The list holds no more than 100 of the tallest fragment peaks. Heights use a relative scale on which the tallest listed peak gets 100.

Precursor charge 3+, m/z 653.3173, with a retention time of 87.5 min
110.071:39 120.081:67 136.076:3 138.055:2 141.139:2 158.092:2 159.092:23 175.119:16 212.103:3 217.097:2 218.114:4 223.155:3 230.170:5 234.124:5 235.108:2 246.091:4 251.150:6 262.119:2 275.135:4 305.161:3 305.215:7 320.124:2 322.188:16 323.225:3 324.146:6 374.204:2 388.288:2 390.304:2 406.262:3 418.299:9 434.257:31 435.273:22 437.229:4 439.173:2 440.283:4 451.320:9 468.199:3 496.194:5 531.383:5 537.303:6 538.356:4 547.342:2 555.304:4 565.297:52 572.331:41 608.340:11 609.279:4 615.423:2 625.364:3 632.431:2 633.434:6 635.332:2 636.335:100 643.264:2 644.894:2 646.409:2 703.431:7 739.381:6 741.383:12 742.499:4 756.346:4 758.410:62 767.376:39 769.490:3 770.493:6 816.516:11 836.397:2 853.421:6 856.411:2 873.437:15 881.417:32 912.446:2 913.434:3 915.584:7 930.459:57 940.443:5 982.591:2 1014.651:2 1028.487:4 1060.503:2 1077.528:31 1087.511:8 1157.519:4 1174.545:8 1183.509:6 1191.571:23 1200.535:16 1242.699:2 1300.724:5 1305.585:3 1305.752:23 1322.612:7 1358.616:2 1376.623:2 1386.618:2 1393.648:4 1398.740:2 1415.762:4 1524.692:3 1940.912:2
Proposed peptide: [TMTpro]-EMAMNFGDWHLFR (near certain, 99%)
Monoisotopic mass: 1956.9299 Da; Mass error: +0.1 ppm; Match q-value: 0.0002; Protein: Kinase D-interacting substrate of 220 kDa (Kidins220, Q9EQG6); Protein positions: 1250-1262; Residues whose order the peaks leave open: none
Peak annotations: 175.119: y1, 322.188: y2, 435.273: y3, 572.331: y4, 758.410: y5, 873.437: y6, 930.459: y7, 1077.528: y8, 1191.571: y9, 1322.612: y10, 1393.648: y11, 1524.692: y12, 434.257: b1, 565.297: b2, 636.335: b3, 767.376: b4, 881.417: b5, 1028.487: b6, 1200.535: b8, 1386.618: b9, 158.092: y1-NH3, 305.161: y2-NH3, 555.304: y4-NH3, 741.383: y5-NH3, 856.411: y6-NH3, 912.446: y7-H2O, 913.434: y7-NH3, 1060.503: y8-NH3, 1174.545: y9-NH3, 1305.585: y10-NH3, 1376.623: y11-NH3, 1183.509: b8-NH3, 406.262: a1, 537.303: a2, 608.340: a3, 739.381: a4, 853.421: a5, 1358.616: a9, 223.155: internal HL-CO, 234.124: internal NF-CO, 246.091: internal MN, 251.150: internal HL, 262.119: internal NF, 320.124: internal FGD, 324.146: internal WH, 437.229: internal WHL, 439.173: internal DWH, 496.194: internal GDWH, 110.071: immonium H, 120.081: immonium F, 159.092: immonium W, 305.215: whole tag

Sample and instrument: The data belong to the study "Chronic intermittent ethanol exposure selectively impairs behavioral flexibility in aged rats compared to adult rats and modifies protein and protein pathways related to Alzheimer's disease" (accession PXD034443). The sample analysed here came from Rattus norvegicus. Experimental condition: material: hippocampus; time: young adult (8 weeks old at start); tmt mix: ethanol gavage and water gavage rats; fraction: 10. Proteins were proteolysed with trypsin. Acquired on Q Exactive HF.